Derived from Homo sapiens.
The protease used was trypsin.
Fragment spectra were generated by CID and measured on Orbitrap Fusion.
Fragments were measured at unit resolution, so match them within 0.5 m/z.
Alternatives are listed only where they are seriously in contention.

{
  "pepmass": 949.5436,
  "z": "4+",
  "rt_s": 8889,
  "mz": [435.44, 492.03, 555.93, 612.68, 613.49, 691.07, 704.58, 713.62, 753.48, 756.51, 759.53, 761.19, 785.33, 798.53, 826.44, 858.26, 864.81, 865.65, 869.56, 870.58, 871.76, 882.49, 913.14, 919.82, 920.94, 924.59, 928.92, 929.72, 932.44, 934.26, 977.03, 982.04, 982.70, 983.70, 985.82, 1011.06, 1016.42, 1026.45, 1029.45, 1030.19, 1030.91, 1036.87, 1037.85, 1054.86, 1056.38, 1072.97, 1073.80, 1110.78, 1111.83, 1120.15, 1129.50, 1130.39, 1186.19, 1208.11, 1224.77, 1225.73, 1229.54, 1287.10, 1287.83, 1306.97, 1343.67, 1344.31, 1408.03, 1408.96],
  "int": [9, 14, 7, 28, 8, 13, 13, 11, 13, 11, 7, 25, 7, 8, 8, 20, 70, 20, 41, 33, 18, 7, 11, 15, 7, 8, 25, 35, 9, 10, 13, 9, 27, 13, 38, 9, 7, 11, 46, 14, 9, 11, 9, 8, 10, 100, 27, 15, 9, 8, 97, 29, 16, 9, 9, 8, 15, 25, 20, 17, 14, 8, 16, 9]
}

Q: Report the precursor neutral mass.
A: Result 3794.145 Da; calc: (m/z − 1.00728) × 4.

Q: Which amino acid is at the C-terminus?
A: Arginine, written R.

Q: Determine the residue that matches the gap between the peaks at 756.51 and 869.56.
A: Gap 113.05: leucine or isoleucine (L/I), residue mass 113.08.

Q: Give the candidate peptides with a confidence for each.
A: [TMT6plex]-VLQEGLLQLDSILSSLEPLHRPIESPGGSVLLR
Assignment confidence: firm
Lower-ranked matches: nothing close

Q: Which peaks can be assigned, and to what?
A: [(691.07, "y13(2+)"), (753.48, "y21(3+)"), (756.51, "b5"), (759.53, "y14(2+)"), (798.53, "y8"), (858.26, "y24(3+) or b21(3+)"), (864.81, "y16(2+)"), (869.56, "b6"), (982.70, "b7"), (983.70, "b7 isotope"), (985.82, "y18(2+)"), (1029.45, "y19(2+)"), (1072.97, "y20(2+)"), (1110.78, "b8"), (1111.83, "b8 isotope"), (1129.50, "y21(2+)"), (1208.11, "b20(2+) or b32(3+)"), (1224.77, "y12"), (1225.73, "y12 isotope"), (1229.54, "y23(2+)"), (1287.10, "y24(2+)"), (1343.67, "y25(2+)")]

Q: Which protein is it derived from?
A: E3 ubiquitin-protein ligase HUWE1 (HUWE1, Q7Z6Z7), residues 840 to 872.

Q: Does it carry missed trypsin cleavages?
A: The peptide contains none.

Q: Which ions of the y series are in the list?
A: y8, y12, y13, y14, y16, y18, y19, y20, y21, y23, y24 and y25.

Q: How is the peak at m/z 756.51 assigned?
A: m/z 756.51 corresponds to b5, i.e. the first 5 residues (VLQEG), charge 1+.